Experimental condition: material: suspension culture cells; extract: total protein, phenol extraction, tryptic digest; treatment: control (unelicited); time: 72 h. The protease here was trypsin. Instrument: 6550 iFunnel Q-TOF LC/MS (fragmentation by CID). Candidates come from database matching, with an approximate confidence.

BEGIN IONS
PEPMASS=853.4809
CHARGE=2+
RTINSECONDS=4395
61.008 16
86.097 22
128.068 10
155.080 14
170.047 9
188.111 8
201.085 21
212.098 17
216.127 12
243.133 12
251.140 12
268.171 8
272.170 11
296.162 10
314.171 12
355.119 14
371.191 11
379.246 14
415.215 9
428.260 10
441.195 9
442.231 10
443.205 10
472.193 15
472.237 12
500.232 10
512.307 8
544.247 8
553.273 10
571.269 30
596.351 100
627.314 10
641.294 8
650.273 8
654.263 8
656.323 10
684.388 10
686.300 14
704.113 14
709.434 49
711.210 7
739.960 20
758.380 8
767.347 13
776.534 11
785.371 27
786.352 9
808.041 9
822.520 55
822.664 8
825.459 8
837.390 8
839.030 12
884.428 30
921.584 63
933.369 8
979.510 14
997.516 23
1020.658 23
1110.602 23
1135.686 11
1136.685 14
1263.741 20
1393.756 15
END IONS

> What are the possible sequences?
EALEGADVVIIPAGVPR
Chance of being right: 99%

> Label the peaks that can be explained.
86.097: Imm-L/I
201.085: b2
243.133: internal-LE
272.170: y2
296.162: b3-H2O
314.171: b3
371.191: internal-ALEG
415.215: a4
428.260: y4
443.205: b4
472.237: a5
500.232: b5
571.269: b6
596.351: y6
686.300: b7
709.434: y7
767.347: b8-H2O
785.371: b8
822.520: y8
884.428: b9
921.584: y9
979.510: b10-H2O
997.516: b10
1020.658: y10
1110.602: b11
1135.686: y11
1136.685: y11 M+1
1263.741: y13